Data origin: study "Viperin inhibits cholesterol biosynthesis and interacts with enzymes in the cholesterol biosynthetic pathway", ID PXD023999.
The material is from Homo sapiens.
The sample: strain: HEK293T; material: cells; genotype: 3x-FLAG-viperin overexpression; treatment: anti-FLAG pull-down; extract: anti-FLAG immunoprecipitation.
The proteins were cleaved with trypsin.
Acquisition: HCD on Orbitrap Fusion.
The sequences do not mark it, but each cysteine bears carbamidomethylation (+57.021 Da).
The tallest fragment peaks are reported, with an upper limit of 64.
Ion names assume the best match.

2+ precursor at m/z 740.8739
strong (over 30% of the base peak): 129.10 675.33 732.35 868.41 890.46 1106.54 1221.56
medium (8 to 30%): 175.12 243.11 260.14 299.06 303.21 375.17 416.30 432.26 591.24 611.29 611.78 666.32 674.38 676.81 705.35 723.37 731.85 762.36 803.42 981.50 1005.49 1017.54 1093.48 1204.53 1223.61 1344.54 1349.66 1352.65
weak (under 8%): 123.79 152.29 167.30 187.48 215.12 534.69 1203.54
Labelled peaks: 868.41 [y7], 732.35 [precursor-NH3^2+], 303.21 [y2], 981.50 [y8], 1223.61 [y10], 705.35 [y6], 1352.65 [y11], 175.12 [y1], 432.26 [y3]
Possible sequences:
* KENQIYSADEKR (prob. 99%)
Mods: none
Chemical formula: C62H101N19O23
Monoisotopic mass: 1479.7318 Da
Mass error: +1.0 ppm
Neutral mass: 1479.733 Da
Order taken from the database: N3-Q4, S7-D9